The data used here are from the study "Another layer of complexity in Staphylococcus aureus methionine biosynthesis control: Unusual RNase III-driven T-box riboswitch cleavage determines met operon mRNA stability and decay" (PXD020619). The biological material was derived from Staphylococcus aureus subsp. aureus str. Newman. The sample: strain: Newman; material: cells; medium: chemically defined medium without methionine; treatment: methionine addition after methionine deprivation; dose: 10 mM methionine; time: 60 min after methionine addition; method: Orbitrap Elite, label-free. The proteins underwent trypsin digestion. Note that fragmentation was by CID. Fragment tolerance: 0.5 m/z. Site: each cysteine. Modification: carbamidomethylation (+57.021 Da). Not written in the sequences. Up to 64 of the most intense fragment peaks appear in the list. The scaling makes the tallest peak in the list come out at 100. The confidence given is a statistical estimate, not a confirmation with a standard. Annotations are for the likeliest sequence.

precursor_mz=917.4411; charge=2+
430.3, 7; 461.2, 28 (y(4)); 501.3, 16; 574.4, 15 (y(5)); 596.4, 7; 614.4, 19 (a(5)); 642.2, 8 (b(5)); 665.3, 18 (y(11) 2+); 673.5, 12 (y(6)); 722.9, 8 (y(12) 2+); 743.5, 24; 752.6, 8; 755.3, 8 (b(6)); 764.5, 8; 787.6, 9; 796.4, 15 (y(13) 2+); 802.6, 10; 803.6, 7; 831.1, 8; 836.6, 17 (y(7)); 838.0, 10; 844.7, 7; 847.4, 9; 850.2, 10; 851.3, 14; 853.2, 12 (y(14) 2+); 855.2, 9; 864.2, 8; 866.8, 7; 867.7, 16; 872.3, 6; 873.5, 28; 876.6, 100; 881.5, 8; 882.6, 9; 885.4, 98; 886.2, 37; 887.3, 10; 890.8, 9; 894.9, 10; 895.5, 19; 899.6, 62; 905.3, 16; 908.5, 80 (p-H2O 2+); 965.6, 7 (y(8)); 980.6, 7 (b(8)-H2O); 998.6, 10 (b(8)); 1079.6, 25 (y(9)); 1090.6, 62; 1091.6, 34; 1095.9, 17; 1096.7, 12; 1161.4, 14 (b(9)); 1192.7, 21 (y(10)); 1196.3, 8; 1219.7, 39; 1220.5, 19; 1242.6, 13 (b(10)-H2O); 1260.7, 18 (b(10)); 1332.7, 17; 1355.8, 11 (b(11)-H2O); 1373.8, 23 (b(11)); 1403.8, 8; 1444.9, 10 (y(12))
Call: EIM[+15.9949]DHLNEYVIGQEK
Est. probability: 0.99
Alternatives: none found
Modified residues: oxidation on M3; Elemental formula: C79H124N20O28S; Monoisotopic mass: 1832.8615 Da; Precursor error: +3.4 ppm; Share of listed intensity explained: 33%; Bond coverage: 11 of 14; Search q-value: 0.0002; Taxon: Staphylococcus aureus; Residues whose order the peaks leave open: G12-K15